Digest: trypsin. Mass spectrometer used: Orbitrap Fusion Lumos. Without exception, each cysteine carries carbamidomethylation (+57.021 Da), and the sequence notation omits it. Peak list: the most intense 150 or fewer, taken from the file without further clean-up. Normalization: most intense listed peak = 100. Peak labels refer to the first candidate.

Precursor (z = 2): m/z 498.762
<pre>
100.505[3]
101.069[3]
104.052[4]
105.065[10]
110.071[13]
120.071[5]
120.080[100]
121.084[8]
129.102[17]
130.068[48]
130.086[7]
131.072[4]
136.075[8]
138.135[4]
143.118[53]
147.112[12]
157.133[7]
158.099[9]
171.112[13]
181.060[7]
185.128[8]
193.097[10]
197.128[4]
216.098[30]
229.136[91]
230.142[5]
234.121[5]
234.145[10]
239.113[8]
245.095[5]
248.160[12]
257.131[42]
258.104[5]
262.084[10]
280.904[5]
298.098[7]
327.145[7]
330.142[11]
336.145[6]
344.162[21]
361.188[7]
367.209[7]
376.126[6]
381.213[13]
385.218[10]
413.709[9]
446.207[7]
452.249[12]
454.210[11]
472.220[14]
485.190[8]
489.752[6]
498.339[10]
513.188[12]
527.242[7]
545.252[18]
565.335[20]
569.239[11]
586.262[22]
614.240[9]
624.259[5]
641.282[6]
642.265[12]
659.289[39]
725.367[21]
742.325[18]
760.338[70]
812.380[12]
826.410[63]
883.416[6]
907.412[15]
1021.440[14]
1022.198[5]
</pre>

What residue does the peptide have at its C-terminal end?
Lysine (K).

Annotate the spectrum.
147.112 y(1) +K, 234.145 y(2) +S, 381.213 y(3) +F, 452.249 y(4) +A, 565.335 y(5) +I, 725.367 y(6) +C, 826.410 y(7) +T, 413.709 y(7)++, 171.112 b(2) +AV, 129.102 y(1)-H2O, 130.086 y(1)-NH3, 143.118 a(2), 489.752 parent-H2O++, 446.207 internal TCIA, 120.080 Imm-F, 121.084 Imm-F 13C

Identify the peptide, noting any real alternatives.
{"AVTCIAFSK": "near certain"}

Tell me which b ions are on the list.
b2.